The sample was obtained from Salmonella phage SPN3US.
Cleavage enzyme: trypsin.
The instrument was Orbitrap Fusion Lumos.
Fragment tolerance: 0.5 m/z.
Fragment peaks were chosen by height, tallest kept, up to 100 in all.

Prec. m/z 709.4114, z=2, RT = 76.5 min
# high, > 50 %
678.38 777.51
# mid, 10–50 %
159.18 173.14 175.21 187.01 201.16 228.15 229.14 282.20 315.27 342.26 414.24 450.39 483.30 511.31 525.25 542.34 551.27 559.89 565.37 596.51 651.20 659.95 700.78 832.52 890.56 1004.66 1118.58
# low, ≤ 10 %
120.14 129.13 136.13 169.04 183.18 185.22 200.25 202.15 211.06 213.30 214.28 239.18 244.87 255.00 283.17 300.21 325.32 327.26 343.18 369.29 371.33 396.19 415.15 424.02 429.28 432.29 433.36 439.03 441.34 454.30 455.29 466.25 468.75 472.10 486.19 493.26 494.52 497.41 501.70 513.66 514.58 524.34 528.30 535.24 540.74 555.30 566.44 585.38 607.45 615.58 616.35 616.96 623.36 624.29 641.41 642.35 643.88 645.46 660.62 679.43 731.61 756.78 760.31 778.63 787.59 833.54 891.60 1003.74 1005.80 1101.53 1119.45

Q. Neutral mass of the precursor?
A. Neutral mass: 1416.808 Da; formula: (m/z − 1.00728) × 2.

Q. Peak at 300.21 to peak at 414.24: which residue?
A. Delta = 114.03; match: asparagine (N) (residue mass 114.04).

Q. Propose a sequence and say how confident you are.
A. VSLNNLVLDFKR, confident

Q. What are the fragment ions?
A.
| m/z | ion |
|---|---|
| 120.14 | Imm-F |
| 159.18 | a2+ |
| 169.04 | b2-H2O+ |
| 175.21 | y1+ |
| 187.01 | b2+ |
| 282.20 | b3-H2O+ |
| 300.21 | b3+ |
| 396.19 | b4-H2O+ |
| 414.24 | b4+ |
| 432.29 | y3-H2O+ |
| 433.36 | y3-NH3+ |
| 450.39 | y3+ |
| 511.31 | b5-NH3+ |
| 528.30 | b5+ |
| 559.89 | y9++ |
| 565.37 | y4+ |
| 566.44 | y4+ isotope |
| 607.45 | y10-H2O++ |
| 616.35 | y10++ |
| 623.36 | b6-H2O+ |
| 624.29 | b6-NH3+ |
| 641.41 | b6+ |
| 659.95 | y11++ |
| 678.38 | y5+ |
| 679.43 | y5+ isotope |
| 777.51 | y6+ |
| 778.63 | y6+ isotope |
| 890.56 | y7+ |
| 891.60 | y7+ isotope |
| 1004.66 | y8+ |
| 1005.80 | y8+ isotope |
| 1118.58 | y9+ |
| 1119.45 | y9+ isotope |